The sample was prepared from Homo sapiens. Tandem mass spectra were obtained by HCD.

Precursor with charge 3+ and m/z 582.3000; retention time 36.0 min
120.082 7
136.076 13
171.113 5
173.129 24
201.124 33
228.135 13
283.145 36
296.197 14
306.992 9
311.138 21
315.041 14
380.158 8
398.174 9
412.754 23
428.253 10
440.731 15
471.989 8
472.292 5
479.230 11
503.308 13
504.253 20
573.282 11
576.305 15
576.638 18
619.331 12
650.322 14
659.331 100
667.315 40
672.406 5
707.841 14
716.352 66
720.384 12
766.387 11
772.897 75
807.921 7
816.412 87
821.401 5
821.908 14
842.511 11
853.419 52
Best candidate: LSINPQKDETLETEK - highly likely, 90%
Modifications: none
Chemical formula: C74H125N19O29
Precursor mass error: -6.2 ppm
Share of listed intensity explained: 58%
Bond coverage: 6 of 14
Source protein: Alpha-centractin (ACTR1A, P61163)
Protein's organism: Homo sapiens
Observed mass: 1743.878 Da
Interpreted peaks: {"173.129": "a2", "201.124": "b2", "228.135": "int(IN)", "296.197": "b3-18", "428.253": "b4", "576.305": "precursor-18^3", "576.638": "precursor-18^3 M+1", "619.331": "y5", "650.322": "y11-18^2", "659.331": "y11^2", "707.841": "y12-17^2", "716.352": "y12^2", "720.384": "y6", "772.897": "y13^2", "816.412": "y14^2"}